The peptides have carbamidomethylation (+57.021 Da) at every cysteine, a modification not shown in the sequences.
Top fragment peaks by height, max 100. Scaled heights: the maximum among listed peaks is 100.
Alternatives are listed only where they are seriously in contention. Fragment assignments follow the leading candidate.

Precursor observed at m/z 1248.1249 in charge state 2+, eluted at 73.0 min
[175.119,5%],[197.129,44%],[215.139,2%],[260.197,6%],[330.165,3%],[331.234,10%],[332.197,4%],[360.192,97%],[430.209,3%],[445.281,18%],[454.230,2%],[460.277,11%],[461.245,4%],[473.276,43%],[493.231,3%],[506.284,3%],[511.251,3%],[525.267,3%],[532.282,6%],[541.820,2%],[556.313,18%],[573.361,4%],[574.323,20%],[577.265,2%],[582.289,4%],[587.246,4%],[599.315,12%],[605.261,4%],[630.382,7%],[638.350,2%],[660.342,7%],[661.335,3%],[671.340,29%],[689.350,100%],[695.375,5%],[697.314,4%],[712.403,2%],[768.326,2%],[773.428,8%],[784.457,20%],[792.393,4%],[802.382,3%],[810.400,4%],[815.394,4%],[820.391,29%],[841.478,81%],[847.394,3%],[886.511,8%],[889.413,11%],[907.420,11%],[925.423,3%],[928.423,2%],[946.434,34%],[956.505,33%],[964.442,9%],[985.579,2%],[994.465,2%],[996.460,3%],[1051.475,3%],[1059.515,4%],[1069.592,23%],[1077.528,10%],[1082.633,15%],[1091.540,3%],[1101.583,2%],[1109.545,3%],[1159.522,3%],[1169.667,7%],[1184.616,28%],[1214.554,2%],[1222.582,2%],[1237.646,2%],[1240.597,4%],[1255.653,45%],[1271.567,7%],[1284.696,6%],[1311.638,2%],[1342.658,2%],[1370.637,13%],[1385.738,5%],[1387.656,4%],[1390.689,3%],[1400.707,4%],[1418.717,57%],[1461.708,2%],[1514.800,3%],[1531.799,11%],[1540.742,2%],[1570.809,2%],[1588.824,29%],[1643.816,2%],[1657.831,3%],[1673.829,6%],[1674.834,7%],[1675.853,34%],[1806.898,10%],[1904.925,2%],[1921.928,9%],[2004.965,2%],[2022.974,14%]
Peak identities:
- b2, 197.129
- internal IT, 215.139
- y2, 260.197
- internal ITD, 330.165
- y3, 331.234
- a3, 332.197
- b3, 360.192
- a4, 445.281
- internal PGGLE, 454.230
- y4, 460.277
- b4, 473.276
- internal YITD, 493.231
- internal PGGLEA, 525.267
- b5-H2O, 556.313
- y5, 573.361
- b5, 574.323
- y6, 630.382
- b6-H2O, 671.340
- b6, 689.350
- y8, 784.457
- a7, 792.393
- b7-H2O, 802.382
- b7, 820.391
- y9, 841.478
- b8-H2O, 889.413
- b8, 907.420
- b9-H2O, 946.434
- y10, 956.505
- b9, 964.442
- b10-H2O, 1059.515
- y11, 1069.592
- b10, 1077.528
- y12, 1184.616
- b11-H2O, 1222.582
- y13-H2O, 1237.646
- b11, 1240.597
- y13, 1255.653
- b12, 1311.638
- y14-H2O, 1400.707
- y14, 1418.717
- y15, 1531.799
- y16-H2O, 1570.809
- y16, 1588.824
- y17-H2O, 1657.831
- y17, 1675.853
- y18, 1806.898
- y19, 1921.928
- y20-H2O, 2004.965
- y20, 2022.974
Peptide: [+26.0157]-IGYITDMSGLYADIDGPGGLEAIK (very likely, 90%)
Modifications: an acetaldehyde adduct on the N-terminus | Mass error: +2.0 ppm | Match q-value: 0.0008 | Taxon: Cupriavidus necator | Measured neutral mass: 2494.235 Da | Order not shown by the fragments: I1-G2, P17-G18, I23-K24

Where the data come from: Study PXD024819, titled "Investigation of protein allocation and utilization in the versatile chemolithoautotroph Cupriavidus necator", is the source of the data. Organism: Cupriavidus necator H16. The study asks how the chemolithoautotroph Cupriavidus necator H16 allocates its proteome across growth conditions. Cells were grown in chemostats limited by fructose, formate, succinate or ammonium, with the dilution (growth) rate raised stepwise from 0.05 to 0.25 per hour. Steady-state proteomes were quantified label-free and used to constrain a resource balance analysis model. Conditions of this sample: strain: H16 (DSM 428); genome: GCA_000009285.2; material: whole cells; setting: chemostat steady state; medium: minimal medium, ammonium limitation (fructose carbon source); dilution rate: 0.20 per hour. enzyme=trypsin. Spectra were recorded on Q Exactive HF using HCD fragmentation.